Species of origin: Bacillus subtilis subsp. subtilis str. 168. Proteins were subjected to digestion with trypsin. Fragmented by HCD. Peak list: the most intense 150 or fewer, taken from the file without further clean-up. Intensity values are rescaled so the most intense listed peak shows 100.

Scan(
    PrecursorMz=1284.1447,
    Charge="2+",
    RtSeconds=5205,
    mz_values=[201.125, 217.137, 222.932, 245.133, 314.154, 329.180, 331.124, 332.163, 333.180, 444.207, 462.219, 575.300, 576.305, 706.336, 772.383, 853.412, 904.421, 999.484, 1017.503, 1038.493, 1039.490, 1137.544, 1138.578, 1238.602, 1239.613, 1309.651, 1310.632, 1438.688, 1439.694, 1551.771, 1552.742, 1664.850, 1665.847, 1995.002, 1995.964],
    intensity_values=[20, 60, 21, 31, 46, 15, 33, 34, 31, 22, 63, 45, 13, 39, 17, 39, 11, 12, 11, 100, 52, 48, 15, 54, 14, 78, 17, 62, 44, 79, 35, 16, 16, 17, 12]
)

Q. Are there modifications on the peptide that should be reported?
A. Negative.

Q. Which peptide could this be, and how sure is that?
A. MISLQSDQLLEATVGQFMIEADK
Confidence: 0.99
Also possible: none

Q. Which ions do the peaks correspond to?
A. y9+ 1038.493 | y14+ 1551.771 | y12+ 1309.651 | y4+ 462.219 | y13+ 1438.688 | a2+ 217.137 | y11+ 1238.602 | y9+ 13C 1039.490 | y10+ 1137.544 | b3-H2O+ 314.154 | y5+ 575.300 | y13+ 13C 1439.694 | y7+ 853.412 | y6+ 706.336 | b3+ 332.163 | internal-QSD 331.124 | b2+ 245.133 | y3+ 333.180 | y4-H2O+ 444.207 | internal-IS 201.125 | y18+ 1995.002 | y15+ 13C 1665.847 | y15+ 1664.850 | internal-SLQ 329.180 | y11+ 13C 1239.613 | y5+ 13C 576.305 | b9-NH3+ 999.484

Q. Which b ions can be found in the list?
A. b2 and b3.

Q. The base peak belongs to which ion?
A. Peak at m/z 1038.493, assigned y9+: the last 9 residues (GQFMIEADK), charge 1+.

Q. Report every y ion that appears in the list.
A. y3, y4, y5, y6, y7, y9, y10, y11, y12, y13, y14, y15 and y18.

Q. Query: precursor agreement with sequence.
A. Theoretical m/z = 1284.1402, thus error = +3.5 ppm.